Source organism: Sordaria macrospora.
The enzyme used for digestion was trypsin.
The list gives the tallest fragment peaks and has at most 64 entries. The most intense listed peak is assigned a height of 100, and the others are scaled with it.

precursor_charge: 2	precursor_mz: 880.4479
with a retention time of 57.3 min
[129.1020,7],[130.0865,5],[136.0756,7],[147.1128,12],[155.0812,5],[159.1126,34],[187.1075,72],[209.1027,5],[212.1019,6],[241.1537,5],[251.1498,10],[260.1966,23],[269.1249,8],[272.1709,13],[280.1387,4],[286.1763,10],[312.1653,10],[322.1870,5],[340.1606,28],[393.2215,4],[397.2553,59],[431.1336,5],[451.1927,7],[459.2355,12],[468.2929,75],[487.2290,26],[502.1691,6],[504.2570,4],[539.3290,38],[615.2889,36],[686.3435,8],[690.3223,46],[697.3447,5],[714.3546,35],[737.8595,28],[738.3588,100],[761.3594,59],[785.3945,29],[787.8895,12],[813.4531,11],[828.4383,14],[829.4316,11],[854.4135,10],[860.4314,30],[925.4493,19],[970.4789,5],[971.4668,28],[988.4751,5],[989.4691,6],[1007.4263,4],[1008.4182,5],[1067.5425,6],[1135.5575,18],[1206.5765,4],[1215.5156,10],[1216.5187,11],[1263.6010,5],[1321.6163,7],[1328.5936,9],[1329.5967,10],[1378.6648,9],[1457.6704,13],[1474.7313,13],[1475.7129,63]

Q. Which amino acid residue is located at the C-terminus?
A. K = lysine.

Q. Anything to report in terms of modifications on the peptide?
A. Yes. To report: trioxidation on C13.

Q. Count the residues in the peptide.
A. Its length is 18 residues.

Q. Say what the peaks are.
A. 129.1020 = y(1)-H2O, 130.0865 = y(1)-NH3, 147.1128 = y(1), 155.0812 = PG internal, 159.1126 = a(2), 187.1075 = b(2), 209.1027 = AH internal, 212.1019 = PGG internal, 251.1498 = HL internal, 260.1966 = y(2), 269.1249 = PGGG internal, 280.1387 = AAH internal, 286.1763 = b(3), 322.1870 = AHL internal, 340.1606 = PGGGA internal, 393.2215 = AAHL internal, 397.2553 = y(3), 431.1336 = C(triox)AAH internal, 468.2929 = y(4), 487.2290 = PGGGAF internal, 539.3290 = y(5), 690.3223 = y(6), 737.8595 = y(15)²⁺, 761.3594 = y(7), 860.4314 = y(8), 971.4668 = y(9)-NH3, 1135.5575 = y(10), 1457.6704 = y(15)-NH3

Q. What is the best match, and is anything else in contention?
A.
1. SVVPGGGAFQVAC(triox)AAHLK, 0.90